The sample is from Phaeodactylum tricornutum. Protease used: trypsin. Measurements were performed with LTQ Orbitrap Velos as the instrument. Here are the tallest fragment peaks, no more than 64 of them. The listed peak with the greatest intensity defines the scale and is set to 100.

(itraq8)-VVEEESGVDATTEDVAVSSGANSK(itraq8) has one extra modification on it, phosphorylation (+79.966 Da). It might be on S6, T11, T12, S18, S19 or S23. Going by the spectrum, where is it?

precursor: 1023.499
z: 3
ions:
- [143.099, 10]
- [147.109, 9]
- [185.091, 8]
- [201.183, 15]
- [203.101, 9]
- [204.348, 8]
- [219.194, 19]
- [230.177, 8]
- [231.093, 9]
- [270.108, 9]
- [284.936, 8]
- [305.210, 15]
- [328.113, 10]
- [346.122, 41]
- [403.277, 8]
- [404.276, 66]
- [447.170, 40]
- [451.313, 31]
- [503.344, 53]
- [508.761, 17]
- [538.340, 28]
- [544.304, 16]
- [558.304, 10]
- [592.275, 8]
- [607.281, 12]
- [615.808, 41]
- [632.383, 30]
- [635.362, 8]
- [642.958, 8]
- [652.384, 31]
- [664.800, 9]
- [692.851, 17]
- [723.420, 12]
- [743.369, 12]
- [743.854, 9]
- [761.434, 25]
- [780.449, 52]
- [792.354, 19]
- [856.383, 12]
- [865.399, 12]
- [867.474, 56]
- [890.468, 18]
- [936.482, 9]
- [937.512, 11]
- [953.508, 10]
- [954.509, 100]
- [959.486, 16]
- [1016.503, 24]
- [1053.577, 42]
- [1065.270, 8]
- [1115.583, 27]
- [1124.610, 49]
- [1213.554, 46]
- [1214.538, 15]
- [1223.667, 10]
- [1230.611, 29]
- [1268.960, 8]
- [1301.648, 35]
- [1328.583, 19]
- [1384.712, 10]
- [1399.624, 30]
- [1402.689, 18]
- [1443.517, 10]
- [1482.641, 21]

The modification must be on S6, not on T11, to fit b8 at 1213.554, b9 at 1328.583 and b10 at 1399.624. Supporting ion data: b8 at 1213.554, b9 at 1328.583 and b10 at 1399.624. Fit: S6, not T12. Checked against y7 at 954.509, y9 at 1124.610 and b8 at 1213.554: S6 fits, no fit for S18. The modification is assigned to S6: (itraq8)-VVEEES(ph)GVDATTEDVAVSSGANSK(itraq8).

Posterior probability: 0.99
Peaks accounted for: y1 +K(itraq8) at 451.313, y2 +S at 538.340, y3 +N at 652.384, y4 +A at 723.420, y5 +G at 780.449, y6 +S at 867.474, y7 +S at 954.509, y8 +V at 1053.577, y9 +A at 1124.610, y10 +V at 1223.667, b1 +(itraq8)-V at 404.276, b2 +V at 503.344, b3 +E at 632.383, b4 +E at 761.434, b5 +E at 890.468, b8 +S(ph)GV at 1213.554, b9 +D at 1328.583, b10 +A at 1399.624, y3-NH3 at 635.362, y7-H2O at 936.482, b6-H3PO4 at 959.486, b7-H3PO4 at 1016.503, b8-H3PO4 at 1115.583, b9-H3PO4 at 1230.611, b10-H3PO4 at 1301.648, b11-H3PO4 at 1402.689, b11-H2O at 1482.641, TT-H2O internal at 185.091, TT internal at 203.101, TE internal at 231.093, TED-H2O internal at 328.113, TED internal at 346.122, TTED internal at 447.170, tag ion at 305.210